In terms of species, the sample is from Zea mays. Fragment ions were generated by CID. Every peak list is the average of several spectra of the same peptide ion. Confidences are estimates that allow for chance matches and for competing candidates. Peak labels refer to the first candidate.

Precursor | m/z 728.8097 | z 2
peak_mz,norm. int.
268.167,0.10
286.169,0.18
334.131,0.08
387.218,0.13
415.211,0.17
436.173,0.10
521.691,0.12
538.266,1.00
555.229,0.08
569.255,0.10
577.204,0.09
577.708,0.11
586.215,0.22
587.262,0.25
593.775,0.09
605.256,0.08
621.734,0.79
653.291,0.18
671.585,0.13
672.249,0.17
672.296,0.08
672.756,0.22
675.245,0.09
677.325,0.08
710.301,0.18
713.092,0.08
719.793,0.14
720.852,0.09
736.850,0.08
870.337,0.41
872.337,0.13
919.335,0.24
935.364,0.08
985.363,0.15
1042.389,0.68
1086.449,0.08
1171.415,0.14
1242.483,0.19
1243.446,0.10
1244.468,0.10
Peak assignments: b3-H2O at 268.167, b3 at 286.169, a4 at 387.218, b4 at 415.211, y9²⁺ at 521.691, y4 at 538.266, b6-H2O at 569.255, y10-H2O²⁺ at 577.204, y10-NH3²⁺ at 577.708, y10²⁺ at 586.215, b6 at 587.262, y11²⁺ at 621.734, y5 at 653.291, y12²⁺ at 672.249, y12²⁺+i at 672.756, y6 at 710.301, p-H2O²⁺ at 719.793, y7 at 870.337, b9 at 919.335, y8 at 985.363, y9 at 1042.389, y10 at 1171.415, y11 at 1242.483
Suggested sequence: LTAEGDC(+57.02)GDPHER (99%)
Formula: C57H89N19O24S | Theoretical neutral mass: 1455.6049 Da | Explained intensity: 79% | Residues the ladder does not order: P10-R13